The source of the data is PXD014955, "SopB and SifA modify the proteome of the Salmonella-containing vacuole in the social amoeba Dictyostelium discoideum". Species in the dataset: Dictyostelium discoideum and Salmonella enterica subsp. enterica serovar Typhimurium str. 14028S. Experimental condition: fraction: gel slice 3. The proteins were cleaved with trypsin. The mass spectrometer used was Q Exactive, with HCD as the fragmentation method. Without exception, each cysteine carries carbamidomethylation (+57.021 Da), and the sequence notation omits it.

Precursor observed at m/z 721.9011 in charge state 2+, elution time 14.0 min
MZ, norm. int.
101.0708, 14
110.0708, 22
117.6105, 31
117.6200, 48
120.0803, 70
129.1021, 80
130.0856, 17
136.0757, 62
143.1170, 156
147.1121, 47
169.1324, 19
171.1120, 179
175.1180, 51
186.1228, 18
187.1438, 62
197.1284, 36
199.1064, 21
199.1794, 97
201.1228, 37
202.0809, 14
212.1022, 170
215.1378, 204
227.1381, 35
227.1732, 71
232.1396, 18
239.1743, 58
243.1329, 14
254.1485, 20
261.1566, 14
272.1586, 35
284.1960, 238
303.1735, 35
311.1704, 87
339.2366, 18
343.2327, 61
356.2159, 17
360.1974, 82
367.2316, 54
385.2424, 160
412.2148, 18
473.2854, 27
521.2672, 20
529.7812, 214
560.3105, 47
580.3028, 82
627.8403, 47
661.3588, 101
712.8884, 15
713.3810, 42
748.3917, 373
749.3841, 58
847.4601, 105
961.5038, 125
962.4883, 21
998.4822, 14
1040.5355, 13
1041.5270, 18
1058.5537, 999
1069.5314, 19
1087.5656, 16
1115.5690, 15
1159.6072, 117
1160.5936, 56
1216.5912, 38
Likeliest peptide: GLLTPNVSTSIGAGR
How sure: 99%
Competing matches: nothing close
PTMs: none
Calculated mass: 1441.7889 Da
Error: -0.9 ppm
Cleavages seen: 13 of 14
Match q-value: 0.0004
Protein match: Poly [ADP-ribose] polymerase (DDB_G0286613, Q54LJ4)
Position in protein: 575-589
Measured neutral mass: 1441.788 Da
Peak assignments: a2 = 143.12, b2 = 171.11, y1 = 175.12, LT-28 internal = 187.14, LT-18 internal = 197.13, TP internal = 199.11, LL-28 internal = 199.18, SI internal = 201.12, PN internal = 212.10, LT internal = 215.14, LL internal = 227.17, y2 = 232.14, b3 = 284.20, y3 = 303.17, PNV internal = 311.17, y4 = 360.20, b4-18 = 367.23, b4 = 385.24, TPNV internal = 412.21, y5 = 473.29, y11-17(2+) = 521.27, y11(2+) = 529.78, y6 = 560.31, y12(2+) = 580.30, y13-18(2+) = 627.84, y7 = 661.36, prec-18(2+) = 712.89, prec-17(2+) = 713.38, y8 = 748.39, y9 = 847.46, y10 = 961.50, y11-18 = 1040.54, y11-17 = 1041.53, y11 = 1058.55, y12 = 1159.61